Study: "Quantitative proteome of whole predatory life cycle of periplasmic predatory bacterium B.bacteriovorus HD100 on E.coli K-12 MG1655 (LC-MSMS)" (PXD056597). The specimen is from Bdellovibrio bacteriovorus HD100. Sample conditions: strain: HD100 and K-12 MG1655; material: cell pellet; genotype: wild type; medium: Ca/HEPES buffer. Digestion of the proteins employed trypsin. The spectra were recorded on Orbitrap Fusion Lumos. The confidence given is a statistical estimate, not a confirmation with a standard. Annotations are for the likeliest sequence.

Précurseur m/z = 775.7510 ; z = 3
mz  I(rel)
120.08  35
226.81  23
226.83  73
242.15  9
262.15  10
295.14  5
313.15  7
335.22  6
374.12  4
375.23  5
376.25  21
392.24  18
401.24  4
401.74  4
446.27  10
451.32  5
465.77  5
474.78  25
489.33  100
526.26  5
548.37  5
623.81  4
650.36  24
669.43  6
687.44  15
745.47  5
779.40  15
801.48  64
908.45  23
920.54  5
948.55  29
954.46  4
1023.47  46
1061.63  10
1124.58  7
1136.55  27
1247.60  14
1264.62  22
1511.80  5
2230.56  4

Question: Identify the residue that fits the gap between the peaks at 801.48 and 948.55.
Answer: The separation is 147.07, consistent with phenylalanine (F) at residue mass 147.07.

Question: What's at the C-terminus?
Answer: Arginine [R].

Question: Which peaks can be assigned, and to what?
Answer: y2 262.15, y3 375.23, y4 446.27, y6 650.36, y7 779.40, y8 908.45, y9 1023.47, y10 1136.55, y11 1264.62, b1 376.25, b2 489.33, b4 687.44, b5 801.48, b6 948.55, b7 1061.63, y11-NH3 1247.60, y11-H2O(2+) 623.81, b4-H2O 669.43, IQ internal 242.15, PTN-H2O internal 295.14, PTN internal 313.15, DEE internal 374.12, imm F 120.08

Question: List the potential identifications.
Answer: (tmtpro)-AIPTNFIQIDEEGFALSR (prob. 0.99)